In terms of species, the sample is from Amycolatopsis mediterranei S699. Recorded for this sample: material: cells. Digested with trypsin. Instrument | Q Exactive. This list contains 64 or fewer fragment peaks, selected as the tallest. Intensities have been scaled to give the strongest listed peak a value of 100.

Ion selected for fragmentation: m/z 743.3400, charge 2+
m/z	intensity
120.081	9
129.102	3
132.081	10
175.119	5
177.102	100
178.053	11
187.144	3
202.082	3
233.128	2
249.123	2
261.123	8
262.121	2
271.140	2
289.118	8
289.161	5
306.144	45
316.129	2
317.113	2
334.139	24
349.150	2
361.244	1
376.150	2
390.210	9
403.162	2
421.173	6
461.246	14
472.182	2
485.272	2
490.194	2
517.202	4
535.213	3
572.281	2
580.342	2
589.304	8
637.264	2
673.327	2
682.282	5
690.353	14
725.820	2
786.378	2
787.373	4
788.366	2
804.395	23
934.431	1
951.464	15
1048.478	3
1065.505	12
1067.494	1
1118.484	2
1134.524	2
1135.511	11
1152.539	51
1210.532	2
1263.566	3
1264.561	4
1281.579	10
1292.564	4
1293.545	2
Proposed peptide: [+57.0215]-FESNFNTQATNR
Assignment confidence: likely, 75%
Other possibilities: anything else [long shot, 25%]
Neutral mass: 1484.665 Da
Matched peaks: {"a1": 177.102, "y10": 1152.539, "a2": 306.144, "b2": 334.139, "y7": 804.395, "y8": 951.464, "y6": 690.353, "y4": 461.246, "y9": 1065.505, "y10-NH3": 1135.511, "y11": 1281.579, "imm F": 120.081, "y3": 390.210, "y5": 589.304, "b3": 421.173, "y1": 175.119, "b5": 682.282, "y2": 289.161, "y11-NH3": 1264.561, "y7-NH3": 787.373, "b4-H2O": 517.202, "internal SN": 202.082, "y9-NH3": 1048.478, "b4": 535.213, "y11-H2O": 1263.566, "b2-H2O": 316.129, "y10-H2O": 1134.524, "b3-H2O": 403.162, "y7-H2O": 786.378, "internal NF": 262.121, "internal SNF": 349.150, "b11-H2O": 1293.545, "y6-NH3": 673.327, "y5-NH3": 572.281, "y8-NH3": 934.431}